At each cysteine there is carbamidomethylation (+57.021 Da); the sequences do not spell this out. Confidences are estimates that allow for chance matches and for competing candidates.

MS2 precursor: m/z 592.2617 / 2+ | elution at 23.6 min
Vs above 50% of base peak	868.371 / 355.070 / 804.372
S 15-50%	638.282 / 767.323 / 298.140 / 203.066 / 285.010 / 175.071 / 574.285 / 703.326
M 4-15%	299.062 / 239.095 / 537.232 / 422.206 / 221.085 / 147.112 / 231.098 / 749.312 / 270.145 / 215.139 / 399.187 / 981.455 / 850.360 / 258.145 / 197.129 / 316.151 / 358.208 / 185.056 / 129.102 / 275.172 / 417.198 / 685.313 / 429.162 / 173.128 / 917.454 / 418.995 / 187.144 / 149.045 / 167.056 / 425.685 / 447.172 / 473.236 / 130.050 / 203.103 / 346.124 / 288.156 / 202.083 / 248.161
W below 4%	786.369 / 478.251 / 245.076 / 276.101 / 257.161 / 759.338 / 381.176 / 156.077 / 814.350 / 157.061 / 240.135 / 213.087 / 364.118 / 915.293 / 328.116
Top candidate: DSITETDM[Oxidation]QK
Probability: 99%
Error: +1.2 ppm
Intensity explained: 72%
Cleavages seen: 8 of 9
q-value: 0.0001
From protein: Calponin homology domain protein, putative (EHI_199000, C4LWU6)
Organism: Entamoeba histolytica
Labelled peaks: 129.10 -> y1-H2O | 147.11 -> y1 | 175.07 -> a2 | 185.06 -> b2-H2O | 187.14 -> internal IT-CO | 197.13 -> internal IT-H2O | 203.07 -> b2 | 203.10 -> internal TE-CO | 213.09 -> internal TE-H2O | 215.14 -> internal IT | 231.10 -> internal TE | 257.16 -> y2-H2O | 258.15 -> y2-NH3 | 275.17 -> y2 | 276.10 -> internal M[Oxidation]Q | 288.16 -> a3 | 298.14 -> b3-H2O | 316.15 -> b3 | 328.12 -> internal ETD-H2O | 346.12 -> internal ETD | 358.21 -> y3-CH4SO | 364.12 -> internal TDM[Oxidation] | 399.19 -> b4-H2O | 417.20 -> b4 | 422.21 -> y3 | 425.69 -> y7-H2O++ | 447.17 -> internal TETD | 473.24 -> y4-CH4SO | 537.23 -> y4 | 574.29 -> y5-CH4SO | 638.28 -> y5 | 703.33 -> y6-CH4SO | 749.31 -> y6-H2O | 767.32 -> y6 | 804.37 -> y7-CH4SO | 850.36 -> y7-H2O | 868.37 -> y7 | 917.45 -> y8-CH4SO | 981.46 -> y8

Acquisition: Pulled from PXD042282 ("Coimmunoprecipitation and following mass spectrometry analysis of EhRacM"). The origin of the sample is Entamoeba histolytica HM-1:IMSS. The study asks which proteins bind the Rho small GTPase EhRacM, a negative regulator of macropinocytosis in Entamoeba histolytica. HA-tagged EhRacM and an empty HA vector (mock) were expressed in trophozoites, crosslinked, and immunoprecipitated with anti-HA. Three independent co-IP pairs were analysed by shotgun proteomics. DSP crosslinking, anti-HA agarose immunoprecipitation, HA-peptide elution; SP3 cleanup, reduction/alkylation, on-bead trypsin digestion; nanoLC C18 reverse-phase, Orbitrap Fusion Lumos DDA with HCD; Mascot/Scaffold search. The sample: strain: HM-1:IMSS; material: trophozoites; genotype: empty vector (pEhEx-HA mock); treatment: DSP crosslinking; medium: BIS medium; extract: anti-HA co-immunoprecipitation eluate. Digest: trypsin. Measured on Orbitrap Fusion Lumos.